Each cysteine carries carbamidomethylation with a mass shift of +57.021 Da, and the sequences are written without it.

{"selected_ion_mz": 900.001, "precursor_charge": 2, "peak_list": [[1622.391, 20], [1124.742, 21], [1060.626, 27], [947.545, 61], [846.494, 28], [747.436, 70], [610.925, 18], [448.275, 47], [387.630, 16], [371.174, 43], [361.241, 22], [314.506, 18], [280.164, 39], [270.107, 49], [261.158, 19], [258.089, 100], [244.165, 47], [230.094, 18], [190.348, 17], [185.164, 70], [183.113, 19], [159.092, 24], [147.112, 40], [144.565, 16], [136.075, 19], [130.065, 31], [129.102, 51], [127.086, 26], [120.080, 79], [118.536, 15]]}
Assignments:
- y(1), 147.112
- y(3), 361.241
- y(4), 448.275
- y(6), 747.436
- y(7), 846.494
- y(8), 947.545
- y(9), 1060.626
- y(1)-H2O, 129.102
- a(2), 185.164
- internal-GPD, 270.107
- imm W, 159.092
Peptide: LVGPDEQLTVWISTLK
Assignment confidence: 0.90
Molecular formula: C83H135N19O25
Monoisotopic mass: 1797.9877 Da
Share of listed intensity explained: 46%
Bond coverage: 7 of 15
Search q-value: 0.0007
Observed mass: 1797.987 Da
Order taken from the database: L1-Q7, W11-I12, T14-L15

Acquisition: The sample under study is from Saccharomycopsis capsularis. Sample conditions: strain: CBS5638; material: cells; treatment: sporulation; time: 24 days; medium: YM agar. Peptides were produced with trypsin as the protease. Instrument | Q Exactive. Charge deconvolution was applied to those fragments whose charge was readable.